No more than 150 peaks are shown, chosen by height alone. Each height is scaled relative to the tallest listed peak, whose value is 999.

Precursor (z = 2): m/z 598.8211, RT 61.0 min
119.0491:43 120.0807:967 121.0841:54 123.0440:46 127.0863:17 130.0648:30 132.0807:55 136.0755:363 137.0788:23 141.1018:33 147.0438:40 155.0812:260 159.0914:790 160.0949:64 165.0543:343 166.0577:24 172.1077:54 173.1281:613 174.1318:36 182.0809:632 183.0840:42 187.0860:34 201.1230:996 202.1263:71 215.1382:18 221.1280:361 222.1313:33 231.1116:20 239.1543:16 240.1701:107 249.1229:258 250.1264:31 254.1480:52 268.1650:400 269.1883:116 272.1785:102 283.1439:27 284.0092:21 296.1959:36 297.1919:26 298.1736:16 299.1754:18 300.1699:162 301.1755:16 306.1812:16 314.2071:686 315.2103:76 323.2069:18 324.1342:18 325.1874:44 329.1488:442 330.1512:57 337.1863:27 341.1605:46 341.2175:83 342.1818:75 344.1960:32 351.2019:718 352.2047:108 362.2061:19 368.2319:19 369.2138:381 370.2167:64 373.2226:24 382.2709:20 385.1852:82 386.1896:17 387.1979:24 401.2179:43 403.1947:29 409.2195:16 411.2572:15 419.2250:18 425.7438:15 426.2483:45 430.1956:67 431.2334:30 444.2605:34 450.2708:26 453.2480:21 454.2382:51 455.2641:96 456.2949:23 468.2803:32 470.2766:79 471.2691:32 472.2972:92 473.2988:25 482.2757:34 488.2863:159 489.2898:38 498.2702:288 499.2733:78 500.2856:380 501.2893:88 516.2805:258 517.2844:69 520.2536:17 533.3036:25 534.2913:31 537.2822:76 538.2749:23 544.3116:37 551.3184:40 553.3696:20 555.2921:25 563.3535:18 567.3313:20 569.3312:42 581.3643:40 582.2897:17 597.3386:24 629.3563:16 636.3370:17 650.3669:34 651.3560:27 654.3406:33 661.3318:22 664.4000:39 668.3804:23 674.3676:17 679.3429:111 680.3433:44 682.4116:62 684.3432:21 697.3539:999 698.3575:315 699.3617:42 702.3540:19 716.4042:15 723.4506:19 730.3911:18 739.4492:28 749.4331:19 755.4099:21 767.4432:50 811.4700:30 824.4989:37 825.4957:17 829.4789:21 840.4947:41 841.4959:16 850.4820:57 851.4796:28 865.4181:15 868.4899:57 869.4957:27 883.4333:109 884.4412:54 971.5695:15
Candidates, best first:
- SLLWPGLTFY	0.99
Modified residues: none; Formula: C61H85N11O14; Intensity explained: 70%; Backbone bonds with an ion: 6 of 9; Organism: Homo sapiens; Residues the ladder does not order: S1-L2, P5-L7
Fragment annotation: {"182.08": "y1", "329.15": "y2", "430.20": "y3", "697.35": "y6", "883.43": "y7", "201.12": "b2", "314.21": "b3", "500.29": "b4", "767.44": "b7", "868.49": "b8", "582.29": "y5-18", "679.34": "y6-18", "865.42": "y7-18", "296.20": "b3-18", "482.28": "b4-18", "749.43": "b7-18", "850.48": "b8-18", "173.13": "a2", "739.45": "a7", "840.49": "a8", "127.09": "internal-PG-28", "155.08": "internal-PG", "215.14": "internal-LT", "221.13": "internal-TF-28", "231.11": "internal-TF-18", "249.12": "internal-TF", "268.17": "internal-PGL", "300.17": "internal-LW", "341.16": "internal-WPG", "344.20": "internal-LTF-18", "362.21": "internal-LTF", "369.21": "internal-PGLT", "419.23": "internal-GLTF", "516.28": "internal-PGLTF", "120.08": "Imm-F", "136.08": "Imm-Y", "159.09": "Imm-W", "121.08": "Imm-F isotope", "137.08": "Imm-Y isotope", "160.09": "Imm-W isotope", "174.13": "a2 isotope", "183.08": "y1 isotope", "202.13": "b2 isotope", "222.13": "internal-TF-28 isotope", "250.13": "internal-TF isotope", "301.18": "internal-LW isotope", "315.21": "b3 isotope", "330.15": "y2 isotope", "370.22": "internal-PGLT isotope", "501.29": "b4 isotope", "517.28": "internal-PGLTF isotope", "680.34": "y6-18 isotope", "698.36": "y6 isotope", "699.36": "y6 2nd isotope", "841.50": "a8 isotope", "851.48": "b8-18 isotope", "869.50": "b8 isotope", "884.44": "y7 isotope"}

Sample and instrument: Origin (species): Homo sapiens. Note that fragmentation was by HCD.